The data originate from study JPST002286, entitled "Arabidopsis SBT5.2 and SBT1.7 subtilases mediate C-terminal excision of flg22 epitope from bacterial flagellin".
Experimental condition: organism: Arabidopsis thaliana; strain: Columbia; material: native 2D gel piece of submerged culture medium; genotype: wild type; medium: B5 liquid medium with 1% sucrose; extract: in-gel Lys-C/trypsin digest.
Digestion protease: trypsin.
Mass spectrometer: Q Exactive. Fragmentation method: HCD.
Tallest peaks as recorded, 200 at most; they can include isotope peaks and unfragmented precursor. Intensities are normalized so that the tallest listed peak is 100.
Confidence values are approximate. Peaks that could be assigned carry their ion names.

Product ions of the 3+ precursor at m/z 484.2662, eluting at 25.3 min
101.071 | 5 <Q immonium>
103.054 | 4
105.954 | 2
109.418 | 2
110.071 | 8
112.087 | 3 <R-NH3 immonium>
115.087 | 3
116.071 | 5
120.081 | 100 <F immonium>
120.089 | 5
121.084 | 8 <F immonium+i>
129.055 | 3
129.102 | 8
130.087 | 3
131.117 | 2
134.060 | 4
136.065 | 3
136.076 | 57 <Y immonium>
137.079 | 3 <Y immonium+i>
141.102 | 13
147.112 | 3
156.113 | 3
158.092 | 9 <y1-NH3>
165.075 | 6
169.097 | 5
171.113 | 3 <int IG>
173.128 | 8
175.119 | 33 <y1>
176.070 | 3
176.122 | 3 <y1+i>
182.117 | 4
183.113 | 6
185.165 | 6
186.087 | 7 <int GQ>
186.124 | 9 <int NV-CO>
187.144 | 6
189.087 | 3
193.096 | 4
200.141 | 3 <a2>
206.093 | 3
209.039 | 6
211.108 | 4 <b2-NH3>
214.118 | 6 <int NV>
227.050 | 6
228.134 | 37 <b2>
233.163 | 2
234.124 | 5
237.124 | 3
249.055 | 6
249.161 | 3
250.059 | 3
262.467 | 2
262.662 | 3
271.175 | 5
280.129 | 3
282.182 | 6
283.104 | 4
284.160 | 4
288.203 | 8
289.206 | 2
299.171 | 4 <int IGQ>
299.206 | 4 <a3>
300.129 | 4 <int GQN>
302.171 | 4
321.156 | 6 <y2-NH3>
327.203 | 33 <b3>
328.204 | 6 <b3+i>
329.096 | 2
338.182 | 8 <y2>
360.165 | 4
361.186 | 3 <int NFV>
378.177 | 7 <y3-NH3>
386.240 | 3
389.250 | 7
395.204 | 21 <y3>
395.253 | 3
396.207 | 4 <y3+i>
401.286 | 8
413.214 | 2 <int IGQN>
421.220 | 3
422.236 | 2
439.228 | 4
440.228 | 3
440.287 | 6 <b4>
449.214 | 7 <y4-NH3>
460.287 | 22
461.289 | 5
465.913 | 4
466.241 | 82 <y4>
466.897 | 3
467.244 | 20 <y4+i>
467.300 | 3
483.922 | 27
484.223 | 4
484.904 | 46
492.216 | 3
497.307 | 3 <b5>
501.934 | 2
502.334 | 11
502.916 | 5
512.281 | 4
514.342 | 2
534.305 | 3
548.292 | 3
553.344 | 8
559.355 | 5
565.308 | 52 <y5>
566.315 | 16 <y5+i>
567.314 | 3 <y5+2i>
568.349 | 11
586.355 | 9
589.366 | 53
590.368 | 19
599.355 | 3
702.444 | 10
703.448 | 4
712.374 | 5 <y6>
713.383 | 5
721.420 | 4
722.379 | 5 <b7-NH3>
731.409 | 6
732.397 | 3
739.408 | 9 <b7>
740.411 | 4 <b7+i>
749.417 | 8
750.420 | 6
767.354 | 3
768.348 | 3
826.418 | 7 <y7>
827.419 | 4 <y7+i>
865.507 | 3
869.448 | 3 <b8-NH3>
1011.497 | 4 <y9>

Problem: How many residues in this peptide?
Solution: 13 amino acid residues.

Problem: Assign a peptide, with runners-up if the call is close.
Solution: INVIGQNFVAGYR (prob. 0.99)

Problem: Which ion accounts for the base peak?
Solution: For m/z 120.081, the assignment is F immonium: the immonium ion of phenylalanine.

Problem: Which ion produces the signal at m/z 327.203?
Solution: The signal at m/z 327.203 is annotated b3: the first 3 residues (INV), charge 1+.